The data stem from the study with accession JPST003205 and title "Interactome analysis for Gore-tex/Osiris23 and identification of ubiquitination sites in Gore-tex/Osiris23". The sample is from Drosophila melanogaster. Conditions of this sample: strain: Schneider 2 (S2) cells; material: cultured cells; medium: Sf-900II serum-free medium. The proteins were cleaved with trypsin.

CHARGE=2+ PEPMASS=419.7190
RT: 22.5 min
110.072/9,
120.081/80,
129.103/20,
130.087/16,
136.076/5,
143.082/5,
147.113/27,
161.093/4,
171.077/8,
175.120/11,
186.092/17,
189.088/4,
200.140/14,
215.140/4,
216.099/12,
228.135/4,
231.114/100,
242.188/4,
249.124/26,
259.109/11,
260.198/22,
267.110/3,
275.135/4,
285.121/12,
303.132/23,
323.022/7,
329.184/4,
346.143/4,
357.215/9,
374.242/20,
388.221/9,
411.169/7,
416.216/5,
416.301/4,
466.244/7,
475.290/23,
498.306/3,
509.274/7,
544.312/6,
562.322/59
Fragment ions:
147.113: y1
260.198: y2
374.242: y3
475.290: y4
562.322: y5
129.103: y1-H2O
130.087: y1-NH3
242.188: y2-H2O
357.215: y3-NH3
544.312: y5-H2O
259.109: b2-H2O
346.143: b3-H2O
249.124: a2
161.093: int. ST-CO
171.077: int. ST-H2O
189.088: int. ST
200.140: int. NI-CO
216.099: int. TN
228.135: int. NI
285.121: int. STN-H2O
303.132: int. STN
329.184: int. TNI
416.216: int. STNI
120.081: Imm-F
Leading candidate: EFSTNIK
ID confidence: near certain, 99%
Not ruled out: none
Elemental formula: C37H59N9O13
Calculated mass: 837.4232 Da
Explained intensity: 68%
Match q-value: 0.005
Source protein: Heat shock protein 83 (Gp93, Q9VAY2)
Position in protein: 485-491
Measured neutral mass: 837.423 Da
Order taken from the database: E1-F2